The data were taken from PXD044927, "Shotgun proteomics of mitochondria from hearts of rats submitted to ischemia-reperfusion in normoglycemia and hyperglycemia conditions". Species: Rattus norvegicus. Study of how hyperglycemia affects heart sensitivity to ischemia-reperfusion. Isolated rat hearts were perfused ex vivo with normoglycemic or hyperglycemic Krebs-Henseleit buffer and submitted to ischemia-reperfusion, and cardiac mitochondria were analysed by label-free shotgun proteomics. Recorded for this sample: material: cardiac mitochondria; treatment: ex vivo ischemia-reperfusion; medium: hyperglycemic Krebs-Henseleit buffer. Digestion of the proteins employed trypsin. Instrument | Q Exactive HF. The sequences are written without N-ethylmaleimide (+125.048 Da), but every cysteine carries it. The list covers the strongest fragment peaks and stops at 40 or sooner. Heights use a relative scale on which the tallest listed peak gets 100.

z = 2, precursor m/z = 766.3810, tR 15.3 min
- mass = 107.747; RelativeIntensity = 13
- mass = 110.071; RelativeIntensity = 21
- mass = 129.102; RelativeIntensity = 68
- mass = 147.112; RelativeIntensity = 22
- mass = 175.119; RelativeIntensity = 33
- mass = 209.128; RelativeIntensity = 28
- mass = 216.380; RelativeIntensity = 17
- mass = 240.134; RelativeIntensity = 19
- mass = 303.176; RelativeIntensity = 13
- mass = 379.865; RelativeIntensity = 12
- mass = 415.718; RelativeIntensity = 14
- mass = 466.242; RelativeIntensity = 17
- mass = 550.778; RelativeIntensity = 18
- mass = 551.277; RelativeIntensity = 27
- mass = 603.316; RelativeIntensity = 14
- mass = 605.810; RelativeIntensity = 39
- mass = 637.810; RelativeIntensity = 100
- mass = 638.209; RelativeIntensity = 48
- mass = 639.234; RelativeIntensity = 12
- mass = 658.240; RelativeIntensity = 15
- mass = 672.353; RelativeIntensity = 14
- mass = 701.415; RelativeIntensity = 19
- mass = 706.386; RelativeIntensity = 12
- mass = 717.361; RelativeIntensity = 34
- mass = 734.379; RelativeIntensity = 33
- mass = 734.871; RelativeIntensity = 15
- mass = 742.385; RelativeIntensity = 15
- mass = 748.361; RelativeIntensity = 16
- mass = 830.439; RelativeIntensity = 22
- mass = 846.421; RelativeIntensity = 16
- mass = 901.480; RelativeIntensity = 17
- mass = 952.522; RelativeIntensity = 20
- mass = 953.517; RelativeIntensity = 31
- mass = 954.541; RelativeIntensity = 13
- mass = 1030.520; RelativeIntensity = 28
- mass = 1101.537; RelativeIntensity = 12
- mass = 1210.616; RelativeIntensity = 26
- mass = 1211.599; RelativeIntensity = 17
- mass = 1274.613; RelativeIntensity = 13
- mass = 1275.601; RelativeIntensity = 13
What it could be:
- KEPM[Oxidation]EALNTAQGAR (prob. 0.99)
Modified residues: oxidation on M4; Chemical formula: C62H106N20O23S; Precursor error: +0.9 ppm; Bond coverage: 9 of 13; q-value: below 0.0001; Precursor neutral mass: 1530.747 Da; Order not fixed by the main ion series: K1-E2, P3-M4, T9-A10, G12-A13
Fragment annotation:
- y1+, 175.119
- b2-H2O+, 240.134
- y3+, 303.176
- y6+, 603.316
- y12-CH4SO++, 605.810
- y12++, 637.810
- y7+, 717.361
- precursor-CH4SO++, 734.379
- y8+, 830.439
- y9+, 901.480
- y10+, 1030.520
- b10+, 1101.537
- y12-CH4SO+, 1210.616
- y12+, 1274.613